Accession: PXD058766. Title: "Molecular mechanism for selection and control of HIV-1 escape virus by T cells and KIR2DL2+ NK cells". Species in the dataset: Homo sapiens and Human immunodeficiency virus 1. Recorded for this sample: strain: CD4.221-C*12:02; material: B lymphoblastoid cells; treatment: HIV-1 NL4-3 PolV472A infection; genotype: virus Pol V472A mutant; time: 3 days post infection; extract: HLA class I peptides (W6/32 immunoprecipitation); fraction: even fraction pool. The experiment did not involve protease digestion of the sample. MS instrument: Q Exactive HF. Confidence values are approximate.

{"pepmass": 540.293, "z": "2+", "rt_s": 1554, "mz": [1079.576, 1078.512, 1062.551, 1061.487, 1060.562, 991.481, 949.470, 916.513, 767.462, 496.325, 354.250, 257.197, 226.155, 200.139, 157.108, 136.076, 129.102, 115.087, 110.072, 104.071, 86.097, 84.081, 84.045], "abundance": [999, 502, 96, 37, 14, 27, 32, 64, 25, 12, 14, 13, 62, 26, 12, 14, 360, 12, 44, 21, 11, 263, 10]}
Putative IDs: {"RAKAPSRMY": "60%", "something else": "40%"}
Precursor neutral mass: 1078.571 Da
Peaks accounted for:
84.081 imm(K-NH3)
136.076 imm(Y)
767.462 b7
1079.576 p